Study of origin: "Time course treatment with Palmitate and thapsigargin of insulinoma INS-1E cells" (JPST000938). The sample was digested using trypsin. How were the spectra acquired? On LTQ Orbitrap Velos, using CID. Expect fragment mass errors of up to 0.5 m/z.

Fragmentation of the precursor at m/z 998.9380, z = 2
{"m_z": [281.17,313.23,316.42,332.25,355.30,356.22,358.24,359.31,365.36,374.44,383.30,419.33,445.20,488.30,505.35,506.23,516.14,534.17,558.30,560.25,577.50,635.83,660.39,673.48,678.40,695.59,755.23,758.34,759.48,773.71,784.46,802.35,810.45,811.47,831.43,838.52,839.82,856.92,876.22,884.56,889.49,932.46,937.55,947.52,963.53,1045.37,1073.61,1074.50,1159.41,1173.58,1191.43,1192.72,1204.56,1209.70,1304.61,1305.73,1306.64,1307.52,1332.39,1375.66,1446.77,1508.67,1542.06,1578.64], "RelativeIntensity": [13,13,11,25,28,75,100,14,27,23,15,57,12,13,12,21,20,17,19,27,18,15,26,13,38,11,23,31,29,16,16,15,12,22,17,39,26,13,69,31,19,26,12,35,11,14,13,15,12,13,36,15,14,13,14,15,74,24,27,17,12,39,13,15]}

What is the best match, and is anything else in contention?
(+304.21)-NSATC(+57.02)HSEDSDLEID (confidence 0.99)

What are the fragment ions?
1159.41 -> y_10; 1578.64 -> y_14; 419.33 -> b_1; 506.23 -> b_2; 577.50 -> b_3; 678.40 -> b_4; 838.52 -> b_5; 1306.64 -> b_9; 1508.67 -> b_11; 811.47 -> b_12 2+; 876.22 -> b_13 2+; 932.46 -> b_14 2+; 358.24 -> y_3-H2O; 488.30 -> b_2-H2O; 560.25 -> b_3-NH3; 660.39 -> b_4-H2O; 1173.58 -> b_8-H2O; 1375.66 -> b_10-H2O; 810.45 -> a_5; 947.52 -> a_6; 359.31 -> y_3-H2O isotope; 1307.52 -> b_9 isotope

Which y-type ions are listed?
y10 and y14.

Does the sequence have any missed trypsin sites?
Count: 0.

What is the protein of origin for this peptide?
Phosducin-like protein (Pdcl, Q63737, Rattus norvegicus), residues 287 to 301.

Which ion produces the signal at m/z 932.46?
The peak at m/z 932.46 comes from b_14 2+, that is, the first 14 residues (NSATCHSEDSDLEI), charge 2+.